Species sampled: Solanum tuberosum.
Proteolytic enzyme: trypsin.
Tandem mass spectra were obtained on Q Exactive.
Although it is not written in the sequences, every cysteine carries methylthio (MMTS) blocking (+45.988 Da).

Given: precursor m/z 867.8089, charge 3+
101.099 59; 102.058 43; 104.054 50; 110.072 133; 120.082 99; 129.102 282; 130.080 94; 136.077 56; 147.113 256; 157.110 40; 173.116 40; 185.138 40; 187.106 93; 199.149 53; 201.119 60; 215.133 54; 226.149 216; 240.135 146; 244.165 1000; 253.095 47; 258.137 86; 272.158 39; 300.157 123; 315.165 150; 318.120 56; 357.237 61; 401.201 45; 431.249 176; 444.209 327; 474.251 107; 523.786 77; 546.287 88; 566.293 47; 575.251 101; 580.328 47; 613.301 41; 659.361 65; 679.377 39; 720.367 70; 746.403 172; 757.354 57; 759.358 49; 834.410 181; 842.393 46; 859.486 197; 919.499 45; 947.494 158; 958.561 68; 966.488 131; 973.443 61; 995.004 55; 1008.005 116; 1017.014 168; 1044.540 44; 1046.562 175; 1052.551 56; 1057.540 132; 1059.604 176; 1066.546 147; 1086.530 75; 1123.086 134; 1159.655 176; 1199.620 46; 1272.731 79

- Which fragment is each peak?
  147.113: y1 +K
244.165: y2 +P
720.367: b6
834.410: b7 +N
947.494: b8 +L
474.251: b8²⁺
1046.562: b9 +V
523.786: b9²⁺
1159.655: b10 +L
580.328: b10²⁺
1272.731: b11 +I
966.488: b16²⁺
1017.014: b17²⁺ +T
1066.546: b18²⁺ +V
1123.086: b19²⁺ +L
129.102: y1-H2O
1008.005: b17-H2O²⁺
1057.540: b18-H2O²⁺
919.499: a8
253.095: int. HD
444.209: int. SLEN
104.054: Imm-M
110.072: Imm-H
120.082: Imm-F

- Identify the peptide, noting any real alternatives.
  RFSSLENLVLIMFEHDTVLIPK (99%)

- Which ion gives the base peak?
  m/z: 244.165 | Ion: y2 | Description: the last 2 residues (PK), charge 1+

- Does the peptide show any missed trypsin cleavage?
  missed=1; after R1.

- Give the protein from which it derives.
  Palmitoyl-protein thioesterase 1 (KY290_035425, A0ABQ7U7X0), residues 207 to 228 (not unique: other genes encoding it, 1).

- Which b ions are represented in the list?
  b6, b7, b8, b9, b10, b11, b16, b17, b18 and b19.